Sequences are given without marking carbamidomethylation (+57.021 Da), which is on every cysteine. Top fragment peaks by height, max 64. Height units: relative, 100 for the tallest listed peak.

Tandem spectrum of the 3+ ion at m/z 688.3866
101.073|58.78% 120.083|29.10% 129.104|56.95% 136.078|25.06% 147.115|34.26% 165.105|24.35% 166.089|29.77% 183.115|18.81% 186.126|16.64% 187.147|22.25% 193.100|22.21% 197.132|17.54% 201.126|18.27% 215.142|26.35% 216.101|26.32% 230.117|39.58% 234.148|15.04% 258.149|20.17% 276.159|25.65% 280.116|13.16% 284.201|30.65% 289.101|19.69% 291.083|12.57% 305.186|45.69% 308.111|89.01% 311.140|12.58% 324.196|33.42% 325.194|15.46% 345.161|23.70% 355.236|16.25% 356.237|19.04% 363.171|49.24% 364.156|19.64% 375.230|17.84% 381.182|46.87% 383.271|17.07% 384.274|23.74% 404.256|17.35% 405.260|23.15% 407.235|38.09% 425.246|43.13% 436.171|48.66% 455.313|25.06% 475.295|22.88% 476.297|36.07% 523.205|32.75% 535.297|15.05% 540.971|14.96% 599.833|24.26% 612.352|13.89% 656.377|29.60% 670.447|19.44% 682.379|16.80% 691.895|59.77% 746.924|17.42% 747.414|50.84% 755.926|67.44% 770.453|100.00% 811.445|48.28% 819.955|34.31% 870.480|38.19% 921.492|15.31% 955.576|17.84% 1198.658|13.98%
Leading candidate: [Glu->pyro-Glu]-EVLTQQALNEGKPANIVEK
Confidence: 70%
Explained peaks: y1 = 147.115 | y2 = 276.159 | y3 = 375.230 | y7 = 770.453 | y9 = 955.576 | y11 = 1198.658 | y11++ = 599.833 | y12++ = 656.377 | y13++ = 691.895 | y14++ = 755.926 | y15++ = 819.955 | y16++ = 870.480 | b3 = 324.196 | b4 = 425.246 | y1-H2O = 129.104 | y2-H2O = 258.149 | y14-H2O++ = 746.924 | y14-NH3++ = 747.414 | y15-NH3++ = 811.445 | b2-H2O = 193.100 | b4-H2O = 407.235 | b5-H2O = 535.297 | a2 = 183.115 | p-H2O+++ = 682.379 | internal GK = 186.126 | internal LT-CO = 187.147 | internal LT-H2O = 197.132 | internal LT = 215.142 | internal TQ = 230.117 | Imm-Q = 101.073

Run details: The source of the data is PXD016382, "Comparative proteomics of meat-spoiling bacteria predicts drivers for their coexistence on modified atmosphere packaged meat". The sample: material: bacterial cells; medium: meat simulation medium; time: exponential growth phase. The protein sample was treated with trypsin for digestion. Instrument used: Q Exactive HF-X. Fragmentation used: HCD.